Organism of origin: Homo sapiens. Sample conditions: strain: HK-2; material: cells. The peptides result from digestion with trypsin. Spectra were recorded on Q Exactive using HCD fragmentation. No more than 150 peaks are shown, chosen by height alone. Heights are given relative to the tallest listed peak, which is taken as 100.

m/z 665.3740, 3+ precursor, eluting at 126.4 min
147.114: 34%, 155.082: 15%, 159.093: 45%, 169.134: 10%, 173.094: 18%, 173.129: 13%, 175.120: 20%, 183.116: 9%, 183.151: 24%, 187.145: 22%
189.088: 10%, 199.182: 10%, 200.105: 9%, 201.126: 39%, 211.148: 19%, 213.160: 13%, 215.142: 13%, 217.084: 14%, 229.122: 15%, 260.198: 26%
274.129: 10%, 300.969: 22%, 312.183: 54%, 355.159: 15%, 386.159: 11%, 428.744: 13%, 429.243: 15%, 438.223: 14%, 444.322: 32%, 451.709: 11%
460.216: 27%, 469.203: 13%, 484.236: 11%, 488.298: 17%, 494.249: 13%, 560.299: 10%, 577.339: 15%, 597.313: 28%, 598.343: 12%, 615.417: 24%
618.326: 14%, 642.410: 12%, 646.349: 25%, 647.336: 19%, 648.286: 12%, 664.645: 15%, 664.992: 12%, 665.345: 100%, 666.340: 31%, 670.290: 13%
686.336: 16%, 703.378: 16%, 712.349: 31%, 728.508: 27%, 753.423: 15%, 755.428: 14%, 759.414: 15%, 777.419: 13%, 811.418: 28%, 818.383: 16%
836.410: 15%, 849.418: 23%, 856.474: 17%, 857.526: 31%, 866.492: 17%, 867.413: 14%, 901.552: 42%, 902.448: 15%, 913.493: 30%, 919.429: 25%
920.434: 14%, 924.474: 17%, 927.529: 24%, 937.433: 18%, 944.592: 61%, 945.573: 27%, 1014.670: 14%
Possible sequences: {"QKDYETATLSEIK[Carbamyl]ALLK": "probable"}
PTMs: carbamylation on K13
Monoisotopic mass: 1993.0732 Da
Bonds covered: 8 of 16
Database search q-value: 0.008
Observed mass: 1993.100 Da
Annotated peaks: y1 at 147.114, y2 at 260.198, y3(2+) at 187.145, y4 at 444.322, y5 at 615.417, y6 at 728.508, y8 at 944.592, b8 at 937.433, b14(2+) at 811.418, b3-NH3 at 355.159, b7-H2O at 818.383, b8-H2O at 919.429, b8-H2O(2+) at 460.216, b8-H2O M+1 at 920.434